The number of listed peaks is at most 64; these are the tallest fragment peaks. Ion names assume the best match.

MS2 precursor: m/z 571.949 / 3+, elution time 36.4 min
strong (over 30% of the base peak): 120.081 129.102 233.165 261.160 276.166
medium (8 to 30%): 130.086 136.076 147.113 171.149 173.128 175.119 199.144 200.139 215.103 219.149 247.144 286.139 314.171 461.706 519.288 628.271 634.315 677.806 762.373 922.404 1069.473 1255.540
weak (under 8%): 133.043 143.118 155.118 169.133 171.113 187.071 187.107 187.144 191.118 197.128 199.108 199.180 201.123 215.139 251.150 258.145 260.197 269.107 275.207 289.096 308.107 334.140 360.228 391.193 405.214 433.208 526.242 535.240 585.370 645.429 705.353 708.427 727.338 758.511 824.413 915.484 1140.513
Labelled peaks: immonium F at 120.081, immonium C(cam) at 133.043, int. VV-CO at 171.149, y1 at 175.119, int. DA at 187.071, int. VD-CO at 187.107, int. VV at 199.144, int. VD at 215.103, int. FV-CO at 219.149, a2 at 233.165, int. FV at 247.144, b2 at 261.160, y2 at 276.166, int. VDA at 286.139, int. C[+57.0215]GA at 289.096, int. FC[+57.0215] at 308.107, int. VVD at 314.171, int. DAF at 334.140, b3 at 360.228, y3 at 391.193, int. VDAF at 433.208, y8++ at 461.706, y4 at 519.288, y9++ at 535.240, y11++ at 628.271, y5 at 634.315, y12++ at 677.806, y6 at 705.353, y13++ at 727.338, y7 at 762.373, y8 at 922.404, y9 at 1069.473, y10 at 1140.513, y11 at 1255.540
Proposed peptide: LFVVDAFC[+57.0215]GAN[+0.9840]KDTR [99%]
Modifications: carbamidomethylation on C8 and deamidation on N11; Molecular formula: C75H116N20O24S; Matched intensity: 74%; Source protein: Phosphoenolpyruvate carboxykinase (ATP) (pckA, C7GDF5); Taxon: Roseburia intestinalis; Observed mass: 1712.825 Da; Order not shown by the fragments: L1-F2

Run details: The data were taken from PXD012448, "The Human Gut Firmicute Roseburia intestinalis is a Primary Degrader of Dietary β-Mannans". Organism of origin: Roseburia intestinalis L1-82. Protein digestion was performed with trypsin. Mass spectrometer Q Exactive, fragmentation HCD.